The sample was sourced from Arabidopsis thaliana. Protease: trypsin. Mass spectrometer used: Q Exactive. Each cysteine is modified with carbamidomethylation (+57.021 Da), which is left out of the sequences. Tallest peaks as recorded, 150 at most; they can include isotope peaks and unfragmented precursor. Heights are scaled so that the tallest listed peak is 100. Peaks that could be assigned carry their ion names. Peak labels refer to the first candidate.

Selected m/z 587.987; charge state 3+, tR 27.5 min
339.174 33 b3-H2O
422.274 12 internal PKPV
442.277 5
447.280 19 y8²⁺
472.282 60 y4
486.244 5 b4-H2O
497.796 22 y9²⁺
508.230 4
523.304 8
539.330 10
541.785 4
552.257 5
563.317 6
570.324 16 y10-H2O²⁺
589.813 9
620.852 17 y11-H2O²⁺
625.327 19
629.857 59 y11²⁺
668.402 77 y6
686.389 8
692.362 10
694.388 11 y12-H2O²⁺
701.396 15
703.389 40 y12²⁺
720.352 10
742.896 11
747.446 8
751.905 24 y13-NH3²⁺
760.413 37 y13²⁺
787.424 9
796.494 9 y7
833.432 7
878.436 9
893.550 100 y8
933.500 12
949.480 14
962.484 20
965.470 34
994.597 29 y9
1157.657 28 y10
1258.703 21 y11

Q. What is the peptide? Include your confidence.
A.
1) ELNFTYTPKPVPVEK - 99%

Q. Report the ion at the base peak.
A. The ion y8 accounts for m/z 893.550: the last 8 residues (PKPVPVEK), charge 1+.

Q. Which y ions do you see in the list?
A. y4, y6, y7, y8, y9, y10, y11, y12 and y13.

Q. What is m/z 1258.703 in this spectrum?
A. At m/z 1258.703: y11, corresponding to the last 11 residues (TYTPKPVPVEK), charge 1+.

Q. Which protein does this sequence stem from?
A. Thioredoxin-like 1-1, chloroplastic (At1g08570, O64654), residues 230 to 244; number of other genes with the same peptide: 1.